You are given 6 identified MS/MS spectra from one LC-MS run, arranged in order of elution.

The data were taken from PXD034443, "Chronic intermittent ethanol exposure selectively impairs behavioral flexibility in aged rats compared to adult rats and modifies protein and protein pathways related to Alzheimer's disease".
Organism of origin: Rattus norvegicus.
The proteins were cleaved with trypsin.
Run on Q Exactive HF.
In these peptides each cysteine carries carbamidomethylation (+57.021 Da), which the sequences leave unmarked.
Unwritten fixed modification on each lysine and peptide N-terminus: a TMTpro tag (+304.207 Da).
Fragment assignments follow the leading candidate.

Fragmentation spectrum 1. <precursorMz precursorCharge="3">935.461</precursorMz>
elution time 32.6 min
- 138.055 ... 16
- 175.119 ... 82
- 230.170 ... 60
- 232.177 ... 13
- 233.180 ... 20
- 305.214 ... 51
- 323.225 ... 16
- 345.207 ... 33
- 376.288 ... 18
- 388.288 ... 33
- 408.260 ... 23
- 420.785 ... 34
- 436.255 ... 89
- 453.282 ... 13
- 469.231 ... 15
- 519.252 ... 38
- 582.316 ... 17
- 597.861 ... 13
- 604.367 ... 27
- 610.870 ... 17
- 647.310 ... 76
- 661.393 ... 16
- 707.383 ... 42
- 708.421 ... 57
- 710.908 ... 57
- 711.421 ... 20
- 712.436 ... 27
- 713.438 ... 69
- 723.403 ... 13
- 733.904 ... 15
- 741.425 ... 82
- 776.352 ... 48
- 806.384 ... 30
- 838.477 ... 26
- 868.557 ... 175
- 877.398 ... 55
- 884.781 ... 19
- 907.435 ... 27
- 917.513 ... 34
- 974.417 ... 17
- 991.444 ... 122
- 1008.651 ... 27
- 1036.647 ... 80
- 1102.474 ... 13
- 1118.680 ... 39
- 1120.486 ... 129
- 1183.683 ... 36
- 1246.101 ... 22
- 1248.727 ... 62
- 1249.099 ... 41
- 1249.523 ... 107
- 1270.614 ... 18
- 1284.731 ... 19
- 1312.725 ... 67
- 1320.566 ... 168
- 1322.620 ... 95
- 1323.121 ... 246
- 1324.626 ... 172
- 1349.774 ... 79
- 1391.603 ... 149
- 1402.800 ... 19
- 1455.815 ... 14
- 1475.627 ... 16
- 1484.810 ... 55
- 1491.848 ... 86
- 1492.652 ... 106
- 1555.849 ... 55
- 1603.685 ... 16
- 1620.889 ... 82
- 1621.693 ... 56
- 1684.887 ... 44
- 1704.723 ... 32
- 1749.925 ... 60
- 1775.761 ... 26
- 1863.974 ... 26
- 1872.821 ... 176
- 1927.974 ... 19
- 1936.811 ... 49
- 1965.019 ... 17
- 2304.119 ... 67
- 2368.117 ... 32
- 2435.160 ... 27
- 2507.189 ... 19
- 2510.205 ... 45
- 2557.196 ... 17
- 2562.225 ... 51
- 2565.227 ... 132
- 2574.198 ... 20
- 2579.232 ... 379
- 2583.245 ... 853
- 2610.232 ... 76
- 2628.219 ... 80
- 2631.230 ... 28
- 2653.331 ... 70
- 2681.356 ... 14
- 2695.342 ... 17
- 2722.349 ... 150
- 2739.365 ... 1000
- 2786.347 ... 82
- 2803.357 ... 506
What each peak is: 175.119 (y1); 519.252 (y4); 647.310 (y5); 776.352 (y6); 877.398 (y7); 991.444 (y8); 1120.486 (y9); 1249.523 (y10); 1320.566 (y11); 1391.603 (y12); 1492.652 (y13); 1621.693 (y14); 1936.811 (y17); 436.255 (b1); 868.557 (b2); 1036.647 (b4); 1183.683 (b5); 1312.725 (b6); 707.383 (b7++); 1484.810 (b8); 1555.849 (b9); 1684.887 (b10); 1927.974 (b12); 974.417 (y8-NH3); 1102.474 (y9-H2O); 1475.627 (y13-NH3); 1603.685 (y14-H2O); 1704.723 (y15-CH4SO); 1775.761 (y16-CH4SO); 1872.821 (y17-CH4SO); 1248.727 (b6-CH4SO); 1349.774 (b7-CH4SO); 733.904 (b8-H2O++); 1491.848 (b9-CH4SO); 1620.889 (b10-CH4SO); 1749.925 (b11-CH4SO); 1863.974 (b12-CH4SO); 1965.019 (b13-CH4SO); 408.260 (a1); 1008.651 (a4); 1284.731 (a6); 305.214 (cleaved tag)
Interpretation: MKPAM[+15.9949]ETAAEENTEQSQER
Posterior probability: 99%
Alternatives: none
Modifications: oxidation on M5; Formula: C102[13C]14H192N28[15N]4O43S2; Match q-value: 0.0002

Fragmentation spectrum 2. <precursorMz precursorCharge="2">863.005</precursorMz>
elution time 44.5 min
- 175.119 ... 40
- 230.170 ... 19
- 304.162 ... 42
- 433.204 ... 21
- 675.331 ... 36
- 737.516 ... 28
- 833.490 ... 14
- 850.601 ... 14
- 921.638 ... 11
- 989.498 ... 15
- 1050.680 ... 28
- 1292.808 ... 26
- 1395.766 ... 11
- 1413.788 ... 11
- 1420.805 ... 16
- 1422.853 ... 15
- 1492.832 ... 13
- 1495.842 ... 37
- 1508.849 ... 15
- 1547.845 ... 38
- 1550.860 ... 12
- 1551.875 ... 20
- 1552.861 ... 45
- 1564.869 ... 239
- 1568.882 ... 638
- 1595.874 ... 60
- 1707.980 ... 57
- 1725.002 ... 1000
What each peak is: 175.119 (y1); 304.162 (y2); 433.204 (y3); 675.331 (y5); 737.516 (b1); 850.601 (b2); 921.638 (b3); 1050.680 (b4); 1292.808 (b6); 1725.002 (precursor)
Interpretation: KIAELEEER
Posterior probability: 90%
Alternatives: none
Modifications: only the fixed ones; Formula: C63[13C]14H131N15[15N]4O24; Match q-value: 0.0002

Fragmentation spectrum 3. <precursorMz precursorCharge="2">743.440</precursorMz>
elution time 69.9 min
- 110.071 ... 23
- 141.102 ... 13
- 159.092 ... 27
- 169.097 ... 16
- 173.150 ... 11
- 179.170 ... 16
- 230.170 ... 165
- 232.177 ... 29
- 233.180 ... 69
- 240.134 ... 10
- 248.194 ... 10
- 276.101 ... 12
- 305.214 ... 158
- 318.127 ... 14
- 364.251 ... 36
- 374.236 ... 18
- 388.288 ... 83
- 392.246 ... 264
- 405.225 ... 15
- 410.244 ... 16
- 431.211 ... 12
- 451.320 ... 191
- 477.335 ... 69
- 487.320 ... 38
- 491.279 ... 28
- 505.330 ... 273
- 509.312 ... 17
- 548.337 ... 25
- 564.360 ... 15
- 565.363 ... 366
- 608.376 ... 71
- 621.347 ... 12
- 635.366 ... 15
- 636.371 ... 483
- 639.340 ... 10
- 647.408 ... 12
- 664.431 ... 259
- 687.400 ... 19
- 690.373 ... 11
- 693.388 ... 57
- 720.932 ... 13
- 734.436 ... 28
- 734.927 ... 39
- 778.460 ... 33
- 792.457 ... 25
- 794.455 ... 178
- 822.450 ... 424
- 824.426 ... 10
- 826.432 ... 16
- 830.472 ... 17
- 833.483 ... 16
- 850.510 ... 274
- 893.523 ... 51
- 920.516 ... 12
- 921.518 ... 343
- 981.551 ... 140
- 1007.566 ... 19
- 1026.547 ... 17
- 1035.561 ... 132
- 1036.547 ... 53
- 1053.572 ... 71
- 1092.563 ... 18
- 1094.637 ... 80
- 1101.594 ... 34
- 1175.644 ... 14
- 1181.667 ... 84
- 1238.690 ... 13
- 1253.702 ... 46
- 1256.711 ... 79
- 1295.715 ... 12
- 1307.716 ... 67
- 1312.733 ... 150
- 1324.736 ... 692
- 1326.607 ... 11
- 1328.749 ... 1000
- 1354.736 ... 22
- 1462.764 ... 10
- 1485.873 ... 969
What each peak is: 451.320 (y1); 565.363 (y2); 664.431 (y3); 850.510 (y4); 981.551 (y5); 491.279 (y5++); 1094.637 (y6); 392.246 (b1); 505.330 (b2); 636.371 (b3); 822.450 (b4); 921.518 (b5); 1035.561 (b6); 548.337 (y2-NH3); 647.408 (y3-NH3); 833.483 (y4-NH3); 487.320 (b2-H2O); 364.251 (a1); 477.335 (a2); 608.376 (a3); 794.455 (a4); 893.523 (a5); 1007.566 (a6); 734.436 (precursor-H2O++); 734.927 (precursor-NH3++); 1485.873 (precursor); 318.127 (int. MW); 431.211 (int. LMW); 159.092 (W immonium); 305.214 (cleaved tag)
Interpretation: SLMWVNK
Posterior probability: 99%
Alternatives: none
Modifications: only the fixed ones; Formula: C56[13C]14H114N12[15N]4O16S; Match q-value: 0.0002

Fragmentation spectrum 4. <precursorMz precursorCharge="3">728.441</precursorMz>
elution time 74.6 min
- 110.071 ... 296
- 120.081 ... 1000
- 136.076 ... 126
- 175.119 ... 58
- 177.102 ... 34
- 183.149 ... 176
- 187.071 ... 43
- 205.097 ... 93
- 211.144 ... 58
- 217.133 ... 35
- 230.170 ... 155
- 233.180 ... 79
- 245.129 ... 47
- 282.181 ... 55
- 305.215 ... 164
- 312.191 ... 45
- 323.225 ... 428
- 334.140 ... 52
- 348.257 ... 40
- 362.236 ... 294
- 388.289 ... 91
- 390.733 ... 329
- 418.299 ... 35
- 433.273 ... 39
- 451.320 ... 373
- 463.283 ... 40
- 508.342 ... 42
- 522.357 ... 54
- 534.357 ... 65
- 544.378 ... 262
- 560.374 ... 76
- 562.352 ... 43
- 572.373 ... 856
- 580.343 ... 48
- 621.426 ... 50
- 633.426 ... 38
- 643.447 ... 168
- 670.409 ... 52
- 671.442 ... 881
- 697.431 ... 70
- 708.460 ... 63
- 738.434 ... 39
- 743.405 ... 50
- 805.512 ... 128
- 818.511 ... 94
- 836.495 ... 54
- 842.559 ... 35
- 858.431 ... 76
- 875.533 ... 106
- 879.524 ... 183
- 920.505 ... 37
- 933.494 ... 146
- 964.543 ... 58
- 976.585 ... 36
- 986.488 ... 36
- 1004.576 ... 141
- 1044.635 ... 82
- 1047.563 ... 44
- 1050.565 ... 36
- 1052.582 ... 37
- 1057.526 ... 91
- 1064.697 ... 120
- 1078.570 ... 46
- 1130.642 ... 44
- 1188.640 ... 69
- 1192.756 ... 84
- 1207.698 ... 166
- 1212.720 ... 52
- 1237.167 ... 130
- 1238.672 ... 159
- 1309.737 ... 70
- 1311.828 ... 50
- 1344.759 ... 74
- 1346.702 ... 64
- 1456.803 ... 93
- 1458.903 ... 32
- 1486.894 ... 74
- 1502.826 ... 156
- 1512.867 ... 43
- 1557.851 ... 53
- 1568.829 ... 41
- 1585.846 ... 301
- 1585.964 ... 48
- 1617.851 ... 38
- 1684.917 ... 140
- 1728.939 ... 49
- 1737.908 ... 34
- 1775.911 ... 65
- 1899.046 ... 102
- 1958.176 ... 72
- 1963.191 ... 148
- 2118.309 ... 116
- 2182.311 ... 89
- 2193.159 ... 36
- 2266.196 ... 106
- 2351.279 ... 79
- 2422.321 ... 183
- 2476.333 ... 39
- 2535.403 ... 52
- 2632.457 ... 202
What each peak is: 451.320 (y1); 697.431 (y3); 1064.697 (b4); 1192.756 (b5); 1486.894 (b7); 1585.964 (b8); 534.357 (y2-CH4SO); 580.343 (y2-H2O); 633.426 (y3-CH4SO); 1458.903 (a7); 120.081 (F immonium); 305.215 (cleaved tag)
Interpretation: KLVDQFFVM[+15.9949]K
Posterior probability: 95%
Alternatives: none
Modifications: oxidation on M9; Formula: C84[13C]21H170N16[15N]6O24S; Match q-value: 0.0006

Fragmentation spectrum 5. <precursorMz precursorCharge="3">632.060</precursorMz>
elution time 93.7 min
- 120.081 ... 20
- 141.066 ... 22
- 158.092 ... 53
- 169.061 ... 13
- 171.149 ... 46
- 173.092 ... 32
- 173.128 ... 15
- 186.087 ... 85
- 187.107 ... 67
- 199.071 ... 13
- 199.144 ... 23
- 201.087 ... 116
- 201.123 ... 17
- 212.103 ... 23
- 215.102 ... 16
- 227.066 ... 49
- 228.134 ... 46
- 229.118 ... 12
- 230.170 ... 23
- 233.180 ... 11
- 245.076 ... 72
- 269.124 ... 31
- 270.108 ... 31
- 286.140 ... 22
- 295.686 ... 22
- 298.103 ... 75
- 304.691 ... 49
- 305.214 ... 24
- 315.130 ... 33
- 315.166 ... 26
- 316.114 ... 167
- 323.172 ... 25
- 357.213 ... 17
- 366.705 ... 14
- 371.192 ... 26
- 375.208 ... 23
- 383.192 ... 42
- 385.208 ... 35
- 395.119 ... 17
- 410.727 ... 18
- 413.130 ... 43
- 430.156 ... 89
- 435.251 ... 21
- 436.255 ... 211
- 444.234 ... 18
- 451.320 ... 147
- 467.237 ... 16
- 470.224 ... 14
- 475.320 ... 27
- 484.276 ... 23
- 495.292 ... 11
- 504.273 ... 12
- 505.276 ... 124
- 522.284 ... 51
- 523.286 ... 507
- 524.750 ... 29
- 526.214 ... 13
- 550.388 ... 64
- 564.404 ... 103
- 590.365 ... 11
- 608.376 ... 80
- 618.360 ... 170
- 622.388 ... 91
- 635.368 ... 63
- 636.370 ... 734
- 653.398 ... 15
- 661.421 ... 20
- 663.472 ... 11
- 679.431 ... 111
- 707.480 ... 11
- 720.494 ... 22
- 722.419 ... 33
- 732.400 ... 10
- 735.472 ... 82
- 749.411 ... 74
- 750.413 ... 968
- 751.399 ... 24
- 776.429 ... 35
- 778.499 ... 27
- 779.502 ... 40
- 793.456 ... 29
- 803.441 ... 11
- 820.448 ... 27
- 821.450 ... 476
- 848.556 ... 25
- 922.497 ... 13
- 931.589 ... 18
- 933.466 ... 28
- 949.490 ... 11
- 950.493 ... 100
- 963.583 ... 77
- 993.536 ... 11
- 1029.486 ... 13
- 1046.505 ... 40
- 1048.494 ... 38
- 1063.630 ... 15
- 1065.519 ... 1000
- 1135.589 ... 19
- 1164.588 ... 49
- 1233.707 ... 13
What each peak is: 451.320 (y1); 564.404 (y2); 663.472 (y3); 720.494 (y4); 931.589 (y6); 475.320 (b2); 622.388 (b3); 735.472 (b4); 848.556 (b5); 963.583 (b6); 707.480 (a4); 120.081 (F immonium); 305.214 (cleaved tag)
Interpretation: GLFIIDPNGVIK
Posterior probability: 90%
Alternatives: none
Modifications: only the fixed ones; Formula: C77[13C]14H150N16[15N]4O22; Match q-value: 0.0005

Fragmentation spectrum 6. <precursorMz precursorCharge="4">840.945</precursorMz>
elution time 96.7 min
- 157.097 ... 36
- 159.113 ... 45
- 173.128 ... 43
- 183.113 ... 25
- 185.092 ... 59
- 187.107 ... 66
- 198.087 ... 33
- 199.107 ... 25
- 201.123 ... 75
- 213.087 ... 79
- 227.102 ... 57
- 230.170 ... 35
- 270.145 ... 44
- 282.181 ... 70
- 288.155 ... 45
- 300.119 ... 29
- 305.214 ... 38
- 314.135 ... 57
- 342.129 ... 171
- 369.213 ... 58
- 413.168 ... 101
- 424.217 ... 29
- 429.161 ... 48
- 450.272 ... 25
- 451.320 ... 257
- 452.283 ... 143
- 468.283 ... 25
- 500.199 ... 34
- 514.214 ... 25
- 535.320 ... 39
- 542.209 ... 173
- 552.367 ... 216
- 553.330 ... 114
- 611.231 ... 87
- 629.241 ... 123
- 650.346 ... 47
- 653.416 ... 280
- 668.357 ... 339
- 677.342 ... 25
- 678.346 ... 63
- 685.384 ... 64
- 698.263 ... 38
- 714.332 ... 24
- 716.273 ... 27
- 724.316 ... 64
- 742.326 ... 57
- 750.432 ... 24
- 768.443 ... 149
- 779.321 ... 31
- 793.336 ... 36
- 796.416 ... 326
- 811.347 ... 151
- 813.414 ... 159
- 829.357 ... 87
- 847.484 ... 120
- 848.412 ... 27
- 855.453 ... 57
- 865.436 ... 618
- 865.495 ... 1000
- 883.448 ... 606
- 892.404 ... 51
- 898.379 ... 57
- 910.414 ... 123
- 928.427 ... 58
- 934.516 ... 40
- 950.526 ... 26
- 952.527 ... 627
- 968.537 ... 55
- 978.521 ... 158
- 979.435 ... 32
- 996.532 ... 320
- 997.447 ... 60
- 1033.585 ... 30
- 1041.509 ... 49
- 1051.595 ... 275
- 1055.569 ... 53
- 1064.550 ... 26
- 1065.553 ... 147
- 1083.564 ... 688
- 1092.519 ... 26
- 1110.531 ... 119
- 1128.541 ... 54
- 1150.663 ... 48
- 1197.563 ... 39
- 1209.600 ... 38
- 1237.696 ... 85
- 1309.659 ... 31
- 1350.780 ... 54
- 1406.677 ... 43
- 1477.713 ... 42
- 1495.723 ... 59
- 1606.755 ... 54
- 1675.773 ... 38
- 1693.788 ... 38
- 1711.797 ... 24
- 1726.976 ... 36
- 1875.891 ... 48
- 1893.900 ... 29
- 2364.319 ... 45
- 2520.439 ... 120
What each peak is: 451.320 (y1); 552.367 (y2); 653.416 (y3); 768.443 (y4); 865.495 (y5); 952.527 (y6); 1051.595 (y7); 1150.663 (y8); 1237.696 (y9); 1350.780 (y10); 452.283 (b1); 553.330 (b2); 668.357 (b3); 796.416 (b4); 883.448 (b5); 996.532 (b6); 1083.564 (b7); 1309.659 (b9); 1495.723 (b11); 1711.797 (b13); 750.432 (y4-H2O); 847.484 (y5-H2O); 934.516 (y6-H2O); 1033.585 (y7-H2O); 535.320 (b2-H2O); 650.346 (b3-H2O); 865.436 (b5-H2O); 978.521 (b6-H2O); 1065.553 (b7-H2O); 1406.677 (b10-H2O); 1477.713 (b11-H2O); 1606.755 (b12-H2O); 1693.788 (b13-H2O); 1893.900 (b15-H2O); 855.453 (a5); 968.537 (a6); 1055.569 (a7); 157.097 (int. SP-CO); 159.113 (int. SV-CO); 173.128 (int. SL-CO); 183.113 (int. SL-H2O); 185.092 (int. SP); 187.107 (int. SV); 199.107 (int. PE-CO); 201.123 (int. SL); 213.087 (int. PD); 227.102 (int. PE); 270.145 (int. SLS-H2O); 288.155 (int. SLS); 300.119 (int. SPD); 314.135 (int. SPE); 342.129 (int. PED); 413.168 (int. PEDA); 429.161 (int. SPED); 542.209 (int. PEDAE); 629.241 (int. PEDAES); 305.214 (cleaved tag)
Interpretation: FTDQSLSPEDAESLSVLSVVSPDTTK
Posterior probability: 99%
Alternatives: none
Modifications: only the fixed ones; Formula: C134[13C]14H240N30[15N]4O53; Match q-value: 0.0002